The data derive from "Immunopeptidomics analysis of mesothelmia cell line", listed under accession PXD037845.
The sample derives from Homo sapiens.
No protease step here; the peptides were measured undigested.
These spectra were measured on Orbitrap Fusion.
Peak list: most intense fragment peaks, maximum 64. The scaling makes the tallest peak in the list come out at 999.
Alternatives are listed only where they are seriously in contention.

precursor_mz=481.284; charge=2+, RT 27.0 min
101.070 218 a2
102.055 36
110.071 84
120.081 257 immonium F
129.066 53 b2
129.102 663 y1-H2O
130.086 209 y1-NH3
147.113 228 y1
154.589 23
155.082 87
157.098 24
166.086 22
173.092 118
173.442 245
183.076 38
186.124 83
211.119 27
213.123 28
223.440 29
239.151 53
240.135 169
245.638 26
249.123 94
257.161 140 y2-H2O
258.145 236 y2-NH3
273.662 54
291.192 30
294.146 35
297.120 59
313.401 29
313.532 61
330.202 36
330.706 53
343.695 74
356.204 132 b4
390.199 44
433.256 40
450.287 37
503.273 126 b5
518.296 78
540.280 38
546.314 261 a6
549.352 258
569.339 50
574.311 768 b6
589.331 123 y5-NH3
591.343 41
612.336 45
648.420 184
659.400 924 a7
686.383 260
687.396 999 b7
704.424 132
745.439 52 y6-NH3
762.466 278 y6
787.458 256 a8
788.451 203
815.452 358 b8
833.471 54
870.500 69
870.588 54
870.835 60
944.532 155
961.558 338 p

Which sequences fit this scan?
GAARFALQK
Assignment confidence: 99%
Close rivals: none in contention

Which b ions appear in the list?
b2, b4, b5, b6, b7 and b8.

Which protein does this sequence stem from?
RNA polymerase II-associated protein 3 (RPAP3, Q9H6T3), residues 208 to 216.

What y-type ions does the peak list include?
y1 and y6.

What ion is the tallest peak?
m/z: 687.396 | Ion: b7 | Description: the first 7 residues (GAARFAL), charge 1+